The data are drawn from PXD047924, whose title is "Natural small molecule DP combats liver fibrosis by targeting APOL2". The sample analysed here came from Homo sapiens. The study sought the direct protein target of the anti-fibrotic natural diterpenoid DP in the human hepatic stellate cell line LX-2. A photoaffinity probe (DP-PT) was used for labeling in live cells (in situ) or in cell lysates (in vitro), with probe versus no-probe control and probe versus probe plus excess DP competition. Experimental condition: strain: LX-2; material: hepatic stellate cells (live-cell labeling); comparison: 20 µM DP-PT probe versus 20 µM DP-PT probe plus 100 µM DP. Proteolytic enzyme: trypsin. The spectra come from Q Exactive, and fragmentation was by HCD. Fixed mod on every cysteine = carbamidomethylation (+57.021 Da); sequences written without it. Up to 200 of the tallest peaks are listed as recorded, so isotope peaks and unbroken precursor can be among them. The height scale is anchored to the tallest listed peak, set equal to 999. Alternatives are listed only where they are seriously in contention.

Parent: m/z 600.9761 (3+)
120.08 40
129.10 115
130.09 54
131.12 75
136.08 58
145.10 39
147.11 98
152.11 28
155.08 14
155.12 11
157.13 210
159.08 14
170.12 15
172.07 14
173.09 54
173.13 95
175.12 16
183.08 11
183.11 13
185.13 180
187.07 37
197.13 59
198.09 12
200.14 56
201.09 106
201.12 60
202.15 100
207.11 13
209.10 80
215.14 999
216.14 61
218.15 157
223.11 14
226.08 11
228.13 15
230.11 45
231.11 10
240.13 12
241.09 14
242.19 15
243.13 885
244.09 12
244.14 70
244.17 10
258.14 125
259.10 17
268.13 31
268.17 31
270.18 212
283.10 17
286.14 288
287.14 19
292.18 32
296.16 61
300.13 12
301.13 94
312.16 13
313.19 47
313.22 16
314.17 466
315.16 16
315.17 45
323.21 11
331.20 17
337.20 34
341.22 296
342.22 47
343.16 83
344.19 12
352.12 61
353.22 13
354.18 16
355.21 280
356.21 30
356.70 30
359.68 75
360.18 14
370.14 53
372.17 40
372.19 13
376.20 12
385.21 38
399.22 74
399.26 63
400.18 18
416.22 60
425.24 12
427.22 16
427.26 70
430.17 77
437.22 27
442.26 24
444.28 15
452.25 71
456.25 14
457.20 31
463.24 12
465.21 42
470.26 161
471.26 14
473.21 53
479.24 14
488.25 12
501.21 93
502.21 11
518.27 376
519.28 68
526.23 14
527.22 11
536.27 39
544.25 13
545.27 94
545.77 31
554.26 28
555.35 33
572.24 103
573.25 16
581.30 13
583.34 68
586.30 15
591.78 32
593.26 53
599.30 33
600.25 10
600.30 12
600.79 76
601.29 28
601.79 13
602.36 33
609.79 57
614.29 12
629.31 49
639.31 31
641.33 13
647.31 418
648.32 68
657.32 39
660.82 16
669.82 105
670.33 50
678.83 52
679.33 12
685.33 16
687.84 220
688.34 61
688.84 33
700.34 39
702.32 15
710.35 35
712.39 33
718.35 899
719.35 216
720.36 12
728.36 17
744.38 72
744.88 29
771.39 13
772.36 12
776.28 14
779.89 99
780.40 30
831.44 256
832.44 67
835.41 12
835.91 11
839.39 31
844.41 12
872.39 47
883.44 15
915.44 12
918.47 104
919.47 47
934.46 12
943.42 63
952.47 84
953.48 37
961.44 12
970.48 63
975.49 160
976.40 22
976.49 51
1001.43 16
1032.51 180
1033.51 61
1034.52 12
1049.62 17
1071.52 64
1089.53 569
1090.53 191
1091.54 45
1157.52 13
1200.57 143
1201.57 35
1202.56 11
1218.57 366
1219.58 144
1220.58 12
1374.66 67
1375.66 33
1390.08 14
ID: LEALK(+27.99)EGGGSLAEYHAK - 90%
PTMs: formylation on K5; Theoretical neutral mass: 1799.9054 Da; Bond coverage: 16 of 16; Organism: Bos taurus; Order taken from the database: none
Identified fragments: 129.10 y1-H2O | 130.09 y1-NH3 | 136.08 Y immonium | 147.11 y1 | 157.13 internal AL-CO | 159.08 internal EG-CO | 172.07 internal GGG | 173.09 internal EA-CO | 183.08 internal EA-H2O | 185.13 internal AL | 187.07 internal EG | 200.14 y2-H2O | 201.09 internal EA | 201.12 y2-NH3 | 209.10 internal HA | 215.14 a2 | 216.14 a2 isotope | 218.15 y2 | 226.08 internal EGG-H2O | 240.13 internal GSL-H2O | 242.19 internal LK(+27.99)-CO | 243.13 b2 | 244.09 internal EGG | 244.14 b2 isotope | 258.14 internal GSL | 259.10 internal GGGS | 268.13 internal K(+27.99)E-H2O | 270.18 internal LK(+27.99) | 286.14 internal K(+27.99)E | 287.14 internal K(+27.99)E isotope | 292.18 b5++ | 296.16 b3-H2O | 301.13 internal YH | 314.17 b3 | 315.16 y5-H2O++ | 315.17 b3 isotope | 337.20 y3-H2O | 341.22 internal ALK(+27.99) | 342.22 internal ALK(+27.99) isotope | 343.16 internal K(+27.99)EG | 355.21 y3 | 356.21 y3 isotope | 356.70 b6++ | 359.68 y6++ | 360.18 y6++ isotope | 372.17 internal YHA | 376.20 b7-H2O++ | 385.21 b7++ | 399.22 internal LK(+27.99)E | 399.26 a4 | 400.18 internal K(+27.99)EGG | 416.22 y7++ | 427.26 b4 | 430.17 internal EYH | 456.25 internal LK(+27.99)EG | 470.26 internal EALK(+27.99) | 471.26 internal EALK(+27.99) isotope | 479.24 y9-H2O++ | 488.25 y9++ | 501.21 internal AEYH | 502.21 internal AEYH isotope | 518.27 y4 | 519.28 y4 isotope | 536.27 y11-H2O++ | 545.27 y11++ | 545.77 y11++ isotope | 555.35 a5 | 583.34 b5 | 609.79 y12++ | 629.31 y5-H2O | 647.31 y5 | 648.32 y5 isotope | 678.83 y13-H2O++ | 679.33 y13-H2O++ isotope | 687.84 y13++ | 688.34 y13++ isotope | 688.84 y13++ 2nd isotope | 700.34 y6-H2O | 712.39 b6 | 718.35 y6 | 719.35 y6 isotope | 720.36 y6 2nd isotope | 744.38 y14++ | 744.88 y14++ isotope | 771.39 y15-NH3++ | 779.89 y15++ | 780.40 y15++ isotope | 831.44 y7 | 832.44 y7 isotope | 835.41 y16-H2O++ | 835.91 y16-H2O++ isotope | 844.41 y16++ | 918.47 y8 | 919.47 y8 isotope | 952.47 b10-H2O | 953.48 b10-H2O isotope | 970.48 b10 | 975.49 y9 | 976.49 y9 isotope | 1032.51 y10 | 1033.51 y10 isotope | 1034.52 y10 2nd isotope | 1071.52 y11-H2O | 1089.53 y11 | 1090.53 y11 isotope | 1091.54 y11 2nd isotope | 1200.57 y12-H2O | 1201.57 y12-H2O isotope | 1202.56 y12-H2O 2nd isotope | 1218.57 y12 | 1219.58 y12 isotope | 1220.58 y12 2nd isotope | 1374.66 y13 | 1375.66 y13 isotope